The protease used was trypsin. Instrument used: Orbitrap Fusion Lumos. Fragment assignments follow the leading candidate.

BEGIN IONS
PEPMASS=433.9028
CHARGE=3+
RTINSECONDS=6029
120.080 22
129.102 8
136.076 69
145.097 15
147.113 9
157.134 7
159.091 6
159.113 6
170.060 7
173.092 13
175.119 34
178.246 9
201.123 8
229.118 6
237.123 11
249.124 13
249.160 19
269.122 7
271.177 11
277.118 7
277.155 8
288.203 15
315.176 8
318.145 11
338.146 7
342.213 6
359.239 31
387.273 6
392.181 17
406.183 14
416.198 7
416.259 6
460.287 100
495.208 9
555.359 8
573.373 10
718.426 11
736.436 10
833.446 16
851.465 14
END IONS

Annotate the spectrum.
y1 = 175.119, y2 = 288.203, y3 = 359.239, y4 = 460.287, y5 = 573.373, y6 = 736.436, y7 = 851.465, b2 = 173.092, y2-NH3 = 271.177, y3-NH3 = 342.213, y5-H2O = 555.359, y6-H2O = 718.426, y7-H2O = 833.446, b3-H2O = 318.145, a2 = 145.097, internal LD-CO = 201.123, internal LD = 229.118, internal YL-CO = 249.160, internal YL = 277.155, internal YLD = 392.181, immonium Y = 136.076

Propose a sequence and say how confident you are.
ATYLDYLTALR - confident, 99%